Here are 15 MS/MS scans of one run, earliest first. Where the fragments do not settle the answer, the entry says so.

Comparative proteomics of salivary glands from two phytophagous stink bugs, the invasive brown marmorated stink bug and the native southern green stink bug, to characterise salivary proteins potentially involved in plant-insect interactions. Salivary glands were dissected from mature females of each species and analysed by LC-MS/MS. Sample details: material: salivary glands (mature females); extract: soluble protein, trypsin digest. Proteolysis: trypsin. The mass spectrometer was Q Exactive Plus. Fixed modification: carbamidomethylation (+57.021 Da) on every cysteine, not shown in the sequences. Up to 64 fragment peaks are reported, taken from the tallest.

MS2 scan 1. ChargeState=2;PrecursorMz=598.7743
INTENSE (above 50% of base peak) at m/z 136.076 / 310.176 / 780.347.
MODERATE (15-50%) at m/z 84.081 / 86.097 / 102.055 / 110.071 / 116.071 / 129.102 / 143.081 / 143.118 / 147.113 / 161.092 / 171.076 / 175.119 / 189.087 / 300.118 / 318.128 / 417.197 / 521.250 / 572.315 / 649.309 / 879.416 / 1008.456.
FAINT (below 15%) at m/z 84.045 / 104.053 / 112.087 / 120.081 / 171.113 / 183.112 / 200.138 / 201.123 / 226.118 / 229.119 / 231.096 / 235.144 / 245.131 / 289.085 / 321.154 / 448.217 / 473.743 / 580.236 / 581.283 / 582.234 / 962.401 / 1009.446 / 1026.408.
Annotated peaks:
* 84.045 = imm(E-H2O)
* 102.055 = imm(E)
* 104.053 = imm(M)
* 112.087 = imm(R-NH3)
* 161.092 = a(2)
* 171.076 = b(2)-H2O
* 175.119 = y(1)
* 189.087 = b(2)
* 201.123 = int. EV-CO
* 229.119 = int. EV
* 231.096 = int. TE
* 300.118 = b(3)-H2O
* 318.128 = b(3)
* 417.197 = b(4)
* 521.250 = y(4)
* 649.309 = y(5)
* 780.347 = y(6)
* 879.416 = y(7)
* 1008.456 = y(8)
Best match: STEVMQSMQR
Reliability: high, 98%

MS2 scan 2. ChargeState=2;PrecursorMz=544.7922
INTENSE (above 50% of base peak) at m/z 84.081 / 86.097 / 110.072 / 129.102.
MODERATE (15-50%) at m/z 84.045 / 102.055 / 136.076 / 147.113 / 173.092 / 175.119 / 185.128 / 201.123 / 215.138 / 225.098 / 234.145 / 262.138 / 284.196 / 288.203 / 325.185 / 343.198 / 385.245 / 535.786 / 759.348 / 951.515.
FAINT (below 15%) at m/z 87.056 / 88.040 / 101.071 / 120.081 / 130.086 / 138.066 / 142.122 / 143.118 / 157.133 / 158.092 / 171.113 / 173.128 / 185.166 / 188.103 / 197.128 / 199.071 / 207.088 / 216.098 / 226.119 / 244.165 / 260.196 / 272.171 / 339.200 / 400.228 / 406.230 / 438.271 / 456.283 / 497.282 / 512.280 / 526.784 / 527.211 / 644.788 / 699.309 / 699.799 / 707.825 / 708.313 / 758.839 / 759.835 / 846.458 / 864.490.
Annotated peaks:
* 84.081 = imm(K-NH3)
* 86.097 = imm(L/I)
* 110.072 = imm(H)
* 129.102 = y(1)-H2O
* 130.086 = y(1)-NH3
* 147.113 = y(1)
* 207.088 = b(2)-H2O
* 225.098 = b(2)
* 234.145 = y(2)
* 406.230 = y(4)
* 535.786 = parent-H2O²⁺
* 864.490 = y(8)
* 951.515 = y(9)
Best match: HSTMLLTASK
Reliability: medium, 80%

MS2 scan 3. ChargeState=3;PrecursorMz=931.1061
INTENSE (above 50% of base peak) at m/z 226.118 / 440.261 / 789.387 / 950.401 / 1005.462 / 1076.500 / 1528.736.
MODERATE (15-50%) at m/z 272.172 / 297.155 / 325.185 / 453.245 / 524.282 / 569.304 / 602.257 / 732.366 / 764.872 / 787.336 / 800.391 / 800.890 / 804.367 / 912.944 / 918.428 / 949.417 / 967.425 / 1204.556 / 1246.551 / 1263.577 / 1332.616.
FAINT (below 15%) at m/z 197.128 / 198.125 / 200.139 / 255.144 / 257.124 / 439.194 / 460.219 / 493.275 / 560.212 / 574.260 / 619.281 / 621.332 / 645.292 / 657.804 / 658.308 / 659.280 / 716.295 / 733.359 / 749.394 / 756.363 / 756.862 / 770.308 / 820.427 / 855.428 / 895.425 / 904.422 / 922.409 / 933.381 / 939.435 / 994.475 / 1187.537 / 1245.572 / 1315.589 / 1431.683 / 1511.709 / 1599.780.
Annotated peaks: no assignments
Best match: no peptide assigned

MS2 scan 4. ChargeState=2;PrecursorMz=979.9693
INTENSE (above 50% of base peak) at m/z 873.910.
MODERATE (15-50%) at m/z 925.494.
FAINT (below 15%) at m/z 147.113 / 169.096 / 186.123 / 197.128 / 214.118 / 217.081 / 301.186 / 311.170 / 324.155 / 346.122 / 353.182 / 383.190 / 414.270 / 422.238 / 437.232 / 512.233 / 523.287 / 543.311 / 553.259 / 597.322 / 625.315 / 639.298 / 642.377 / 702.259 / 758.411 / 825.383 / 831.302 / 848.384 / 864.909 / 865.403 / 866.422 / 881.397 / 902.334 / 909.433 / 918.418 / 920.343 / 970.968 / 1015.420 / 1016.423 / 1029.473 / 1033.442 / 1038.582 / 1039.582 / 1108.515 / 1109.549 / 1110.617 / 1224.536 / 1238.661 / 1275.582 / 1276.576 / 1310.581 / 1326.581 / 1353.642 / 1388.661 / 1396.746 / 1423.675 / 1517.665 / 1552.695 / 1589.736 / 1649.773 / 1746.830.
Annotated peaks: no assignments
Best match: unassigned

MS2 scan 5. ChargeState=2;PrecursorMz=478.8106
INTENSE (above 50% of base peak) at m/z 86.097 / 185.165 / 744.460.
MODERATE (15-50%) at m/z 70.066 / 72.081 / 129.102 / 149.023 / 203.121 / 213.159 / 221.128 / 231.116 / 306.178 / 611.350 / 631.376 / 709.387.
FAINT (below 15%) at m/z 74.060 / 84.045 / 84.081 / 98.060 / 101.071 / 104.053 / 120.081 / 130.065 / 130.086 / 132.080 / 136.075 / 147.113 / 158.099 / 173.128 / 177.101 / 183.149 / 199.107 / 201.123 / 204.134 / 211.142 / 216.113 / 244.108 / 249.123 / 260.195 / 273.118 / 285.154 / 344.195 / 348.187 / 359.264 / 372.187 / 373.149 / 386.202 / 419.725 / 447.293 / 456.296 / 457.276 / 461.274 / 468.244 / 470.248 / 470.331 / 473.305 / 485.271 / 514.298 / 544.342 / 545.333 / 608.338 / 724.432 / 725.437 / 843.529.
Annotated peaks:
* 72.081 = imm(V)
* 84.081 = imm(K-NH3)
* 86.097 = imm(L/I)
* 129.102 = y(1)-H2O
* 130.086 = y(1)-NH3
* 147.113 = y(1)
* 173.128 = int. IS-CO
* 185.165 = a(2)
* 201.123 = int. IS
* 213.159 = b(2)
* 260.195 = y(2)
* 273.118 = int. SAN
* 285.154 = int. ANV
* 359.264 = y(3)
* 372.187 = int. SANV
* 386.202 = int. ISAN
* 473.305 = y(4)
* 544.342 = y(5)
* 631.376 = y(6)
* 744.460 = y(7)
* 843.529 = y(8)
Best match: LVISANVLK
Reliability: high, 99%
Looks chimeric with: TFTFLNSK, 2+, precursor 479.26. Ions: b(2) 249.123, y(3) 348.187, y(4) 461.274, y(5) 608.338, y(6) 709.387

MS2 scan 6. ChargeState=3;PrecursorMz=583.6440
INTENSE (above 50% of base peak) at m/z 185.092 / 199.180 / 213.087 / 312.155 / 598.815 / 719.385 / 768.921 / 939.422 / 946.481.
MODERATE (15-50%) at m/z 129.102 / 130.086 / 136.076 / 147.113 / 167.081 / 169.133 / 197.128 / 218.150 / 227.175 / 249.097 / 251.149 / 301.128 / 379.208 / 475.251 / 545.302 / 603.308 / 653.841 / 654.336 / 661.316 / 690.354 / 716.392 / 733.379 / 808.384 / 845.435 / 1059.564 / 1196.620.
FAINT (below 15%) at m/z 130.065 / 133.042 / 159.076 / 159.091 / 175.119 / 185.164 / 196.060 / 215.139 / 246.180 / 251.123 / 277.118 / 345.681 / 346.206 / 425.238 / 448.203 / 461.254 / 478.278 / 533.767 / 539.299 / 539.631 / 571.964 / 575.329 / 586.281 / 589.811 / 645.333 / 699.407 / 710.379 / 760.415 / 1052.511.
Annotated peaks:
* 129.102 = y(1)-H2O
* 130.086 = y(1)-NH3
* 147.113 = y(1)
* 169.133 = int. PV-CO
* 185.092 = a(2)
* 197.128 = int. PV
* 213.087 = b(2)
* 215.139 = int. LT
* 218.150 = y(2)
* 251.149 = int. HL
* 312.155 = b(3)
* 345.681 = b(6)²⁺
* 346.206 = y(3)
* 379.208 = int. LQH
* 425.238 = b(4)
* 475.251 = y(4)
* 478.278 = int. VLQH
* 545.302 = y(14)³⁺
* 575.329 = int. PVLQH
* 586.281 = y(5)-NH3
* 589.811 = y(10)-H2O²⁺
* 598.815 = y(10)²⁺
* 603.308 = y(5)
* 653.841 = y(11)-H2O²⁺
* 654.336 = y(11)-NH3²⁺
* 690.354 = b(6)
* 710.379 = y(12)-H2O²⁺
* 716.392 = y(6)
* 719.385 = y(12)²⁺
* 768.921 = y(13)²⁺
* 845.435 = y(7)
* 946.481 = y(8)
* 1059.564 = y(9)
* 1196.620 = y(10)
Best match: DPVLQHLTELQEQAK
Reliability: high, 99%

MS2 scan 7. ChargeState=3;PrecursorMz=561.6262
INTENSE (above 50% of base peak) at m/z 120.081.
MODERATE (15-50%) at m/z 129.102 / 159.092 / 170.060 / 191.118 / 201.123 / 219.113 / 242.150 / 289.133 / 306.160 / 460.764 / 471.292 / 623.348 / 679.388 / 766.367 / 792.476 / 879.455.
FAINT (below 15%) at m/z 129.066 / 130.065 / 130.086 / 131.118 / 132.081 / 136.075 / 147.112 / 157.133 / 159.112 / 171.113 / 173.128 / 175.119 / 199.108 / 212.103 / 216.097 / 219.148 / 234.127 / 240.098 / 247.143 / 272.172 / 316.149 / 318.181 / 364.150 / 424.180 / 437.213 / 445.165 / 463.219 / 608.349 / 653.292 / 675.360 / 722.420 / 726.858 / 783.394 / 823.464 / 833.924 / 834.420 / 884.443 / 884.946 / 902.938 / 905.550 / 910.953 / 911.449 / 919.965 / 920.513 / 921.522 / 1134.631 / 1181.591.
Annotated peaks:
* 120.081 = imm(F)
* 129.102 = y(1)-H2O
* 130.086 = y(1)-NH3
* 147.112 = y(1)
* 159.092 = imm(W)
* 306.160 = a(2)
* 445.165 = int. SQND
* 471.292 = y(4)
* 608.349 = y(5)
* 675.360 = y(12)²⁺
* 679.388 = y(6)
* 792.476 = y(7)
* 905.550 = y(8)
* 1134.631 = y(10)
Best match: WFSQNDILAHPNLK
Reliability: high, 99%
Looks chimeric with: LQIITDFDR, 2+, precursor 560.80. Ions: y(1) 175.119, b(2) 242.150, y(3) 437.213, y(5) 653.292, y(6) 766.367, y(7) 879.455

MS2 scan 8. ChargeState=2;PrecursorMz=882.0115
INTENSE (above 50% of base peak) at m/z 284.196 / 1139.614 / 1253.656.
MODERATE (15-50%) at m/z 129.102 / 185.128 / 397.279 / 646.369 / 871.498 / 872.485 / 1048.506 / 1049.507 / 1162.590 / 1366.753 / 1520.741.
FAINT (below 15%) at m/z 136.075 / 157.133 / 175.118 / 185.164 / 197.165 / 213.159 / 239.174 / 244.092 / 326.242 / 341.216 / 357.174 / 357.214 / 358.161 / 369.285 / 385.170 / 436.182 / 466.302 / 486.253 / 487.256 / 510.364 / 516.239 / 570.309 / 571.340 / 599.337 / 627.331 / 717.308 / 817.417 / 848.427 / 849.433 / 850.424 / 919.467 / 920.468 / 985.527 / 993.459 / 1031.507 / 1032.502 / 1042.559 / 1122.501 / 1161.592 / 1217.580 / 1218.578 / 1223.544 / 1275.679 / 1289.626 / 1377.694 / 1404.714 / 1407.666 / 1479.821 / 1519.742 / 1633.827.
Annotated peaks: no assignments
Best match: none found
Part of the spectrum fits: KLDEIIEASDGIMVAR, 2+, precursor 880.47. Ions: y(1) 175.118, b(3) 357.214, b(4) 486.253, b(5) 599.337, y(6) 646.369, y(8) 848.427, y(9) 919.467, y(10) 1048.506, y(11) 1161.592

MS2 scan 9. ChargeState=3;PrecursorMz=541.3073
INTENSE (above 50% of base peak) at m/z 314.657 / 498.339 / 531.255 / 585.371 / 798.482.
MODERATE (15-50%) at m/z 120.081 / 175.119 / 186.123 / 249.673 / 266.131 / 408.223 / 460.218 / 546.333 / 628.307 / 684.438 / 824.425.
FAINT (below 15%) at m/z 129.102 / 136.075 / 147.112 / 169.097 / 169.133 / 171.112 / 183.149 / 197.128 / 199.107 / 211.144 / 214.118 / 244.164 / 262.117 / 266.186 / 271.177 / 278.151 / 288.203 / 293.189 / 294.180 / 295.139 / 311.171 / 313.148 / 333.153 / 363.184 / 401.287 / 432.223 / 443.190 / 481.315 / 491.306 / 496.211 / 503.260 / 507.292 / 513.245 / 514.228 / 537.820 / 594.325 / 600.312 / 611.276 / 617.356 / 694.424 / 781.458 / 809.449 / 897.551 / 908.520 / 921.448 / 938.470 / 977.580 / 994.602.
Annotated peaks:
* 120.081 = imm(F)
* 169.097 = int. AP
* 169.133 = int. PV-CO
* 171.112 = a(2)
* 175.119 = y(1)
* 183.149 = int. PL-CO
* 186.123 = int. VN-CO
* 197.128 = int. PV
* 199.107 = b(2)
* 211.144 = int. PL
* 214.118 = int. VN
* 249.673 = y(4)²⁺
* 262.117 = int. NF
* 271.177 = y(2)-NH3
* 288.203 = y(2)
* 293.189 = y(5)²⁺
* 294.180 = int. PPV
* 295.139 = b(3)-H2O
* 311.171 = int. PVN
* 313.148 = b(3)
* 333.153 = int. NFA
* 401.287 = y(3)
* 408.223 = int. PPVN
* 432.223 = a(4)
* 443.190 = b(4)-NH3
* 460.218 = b(4)
* 481.315 = y(4)-NH3
* 498.339 = y(4)
* 503.260 = a(5)
* 507.292 = int. PPVNV
* 513.245 = b(5)-H2O
* 514.228 = b(5)-NH3
* 531.255 = b(5)
* 537.820 = y(10)-NH3²⁺
* 546.333 = y(10)²⁺
* 585.371 = y(5)
* 594.325 = int. PPVNVS
* 600.312 = a(6)
* 611.276 = b(6)-NH3
* 628.307 = b(6)
* 684.438 = y(6)
* 781.458 = y(7)-NH3
* 798.482 = y(7)
* 824.425 = b(8)
* 897.551 = y(8)
* 921.448 = b(9)-NH3
* 938.470 = b(9)
* 977.580 = y(9)-NH3
* 994.602 = y(9)
Best match: PTNFAPPVNVSPLIR
Reliability: high, 99%

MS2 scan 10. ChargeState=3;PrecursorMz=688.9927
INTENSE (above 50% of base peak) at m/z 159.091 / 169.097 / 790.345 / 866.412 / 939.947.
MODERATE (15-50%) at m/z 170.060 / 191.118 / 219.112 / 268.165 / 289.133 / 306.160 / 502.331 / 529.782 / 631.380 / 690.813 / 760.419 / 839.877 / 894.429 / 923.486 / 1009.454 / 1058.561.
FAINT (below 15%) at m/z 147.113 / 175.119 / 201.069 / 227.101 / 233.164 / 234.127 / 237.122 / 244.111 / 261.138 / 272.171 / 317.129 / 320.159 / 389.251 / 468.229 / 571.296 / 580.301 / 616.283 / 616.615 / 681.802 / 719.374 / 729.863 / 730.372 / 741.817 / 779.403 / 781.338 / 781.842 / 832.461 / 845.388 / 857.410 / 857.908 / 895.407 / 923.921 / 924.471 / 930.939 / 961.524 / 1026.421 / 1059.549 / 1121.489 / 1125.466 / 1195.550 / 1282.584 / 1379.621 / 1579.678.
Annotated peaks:
* 159.091 = imm(W)
* 175.119 = y(1)
* 306.160 = a(2)
* 389.251 = y(3)
* 502.331 = y(4)
* 631.380 = y(5)
* 729.863 = y(11)²⁺
* 760.419 = y(6)
* 857.410 = y(14)-H2O²⁺
* 866.412 = y(14)²⁺
* 895.407 = b(14)²⁺
* 923.486 = y(7)
* 930.939 = y(15)-H2O²⁺
* 939.947 = y(15)²⁺
* 1125.466 = b(9)-NH3
Best match: WFGTDRDYTYEELLTR
Reliability: high, 99%

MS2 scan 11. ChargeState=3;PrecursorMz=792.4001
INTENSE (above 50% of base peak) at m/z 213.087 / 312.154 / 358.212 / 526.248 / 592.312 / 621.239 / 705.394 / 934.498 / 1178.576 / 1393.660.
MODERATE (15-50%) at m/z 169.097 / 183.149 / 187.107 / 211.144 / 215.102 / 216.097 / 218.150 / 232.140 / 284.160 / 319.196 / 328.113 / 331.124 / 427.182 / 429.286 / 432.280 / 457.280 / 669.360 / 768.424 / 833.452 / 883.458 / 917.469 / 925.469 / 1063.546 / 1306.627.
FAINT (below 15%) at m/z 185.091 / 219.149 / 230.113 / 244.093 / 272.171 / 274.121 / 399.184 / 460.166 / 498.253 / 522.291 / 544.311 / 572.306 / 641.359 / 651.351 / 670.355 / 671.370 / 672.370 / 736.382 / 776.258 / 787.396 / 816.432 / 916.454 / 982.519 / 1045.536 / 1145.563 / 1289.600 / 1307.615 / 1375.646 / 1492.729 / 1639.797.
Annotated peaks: no assignments
Best match: not identified

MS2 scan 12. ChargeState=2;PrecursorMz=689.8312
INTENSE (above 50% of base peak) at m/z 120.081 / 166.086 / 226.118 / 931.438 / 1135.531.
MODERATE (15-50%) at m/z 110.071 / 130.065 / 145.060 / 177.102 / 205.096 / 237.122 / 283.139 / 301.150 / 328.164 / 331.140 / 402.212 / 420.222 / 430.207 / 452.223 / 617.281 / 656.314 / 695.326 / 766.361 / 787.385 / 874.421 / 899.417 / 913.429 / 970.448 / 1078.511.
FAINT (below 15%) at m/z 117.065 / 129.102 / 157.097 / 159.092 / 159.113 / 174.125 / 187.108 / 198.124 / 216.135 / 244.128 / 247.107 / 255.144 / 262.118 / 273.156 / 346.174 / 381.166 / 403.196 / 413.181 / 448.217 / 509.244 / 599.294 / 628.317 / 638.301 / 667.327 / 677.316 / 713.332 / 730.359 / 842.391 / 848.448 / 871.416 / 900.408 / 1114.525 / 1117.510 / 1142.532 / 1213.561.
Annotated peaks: no assignments
Best match: no reliable match

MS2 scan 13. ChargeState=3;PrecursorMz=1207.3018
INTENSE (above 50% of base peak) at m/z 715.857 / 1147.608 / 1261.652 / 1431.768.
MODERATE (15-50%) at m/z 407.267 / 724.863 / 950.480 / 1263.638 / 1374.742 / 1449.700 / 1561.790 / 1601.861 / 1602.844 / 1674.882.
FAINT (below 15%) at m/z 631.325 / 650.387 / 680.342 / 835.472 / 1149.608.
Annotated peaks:
* 407.267 = y(3)
* 631.325 = y(12)²⁺
* 650.387 = y(6)
* 680.342 = b(13)-H2O²⁺
* 715.857 = b(14)-H2O²⁺
* 724.863 = b(14)²⁺
* 835.472 = y(8)
* 950.480 = b(8)
* 1147.608 = y(11)
* 1261.652 = y(12)
* 1374.742 = y(13)
* 1431.768 = y(14)
* 1561.790 = b(15)
* 1601.861 = y(16)
* 1674.882 = b(16)
Best match: FAAEEFRVPAATSAIITNEGIGINPSQNAGSVFLK
Reliability: fairly high, 90%

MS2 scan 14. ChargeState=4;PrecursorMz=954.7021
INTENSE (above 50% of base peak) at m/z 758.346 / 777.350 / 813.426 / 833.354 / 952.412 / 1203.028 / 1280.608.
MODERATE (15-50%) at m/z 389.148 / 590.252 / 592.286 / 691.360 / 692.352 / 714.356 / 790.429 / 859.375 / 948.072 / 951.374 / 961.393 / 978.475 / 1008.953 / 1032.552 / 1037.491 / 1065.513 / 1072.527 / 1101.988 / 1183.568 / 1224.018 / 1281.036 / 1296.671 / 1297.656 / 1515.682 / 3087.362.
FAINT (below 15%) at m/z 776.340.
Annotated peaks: no assignments
Best match: unassigned

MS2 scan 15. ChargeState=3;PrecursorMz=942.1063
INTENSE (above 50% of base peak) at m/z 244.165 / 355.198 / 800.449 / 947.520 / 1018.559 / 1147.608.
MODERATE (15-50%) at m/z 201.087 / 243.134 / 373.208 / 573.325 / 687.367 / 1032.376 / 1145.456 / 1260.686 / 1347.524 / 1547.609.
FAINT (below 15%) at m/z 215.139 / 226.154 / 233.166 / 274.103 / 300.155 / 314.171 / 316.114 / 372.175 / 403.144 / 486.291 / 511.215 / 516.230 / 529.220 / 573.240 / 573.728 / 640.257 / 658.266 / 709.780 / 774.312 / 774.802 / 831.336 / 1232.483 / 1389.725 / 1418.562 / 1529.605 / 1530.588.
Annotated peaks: no assignments
Best match: unidentified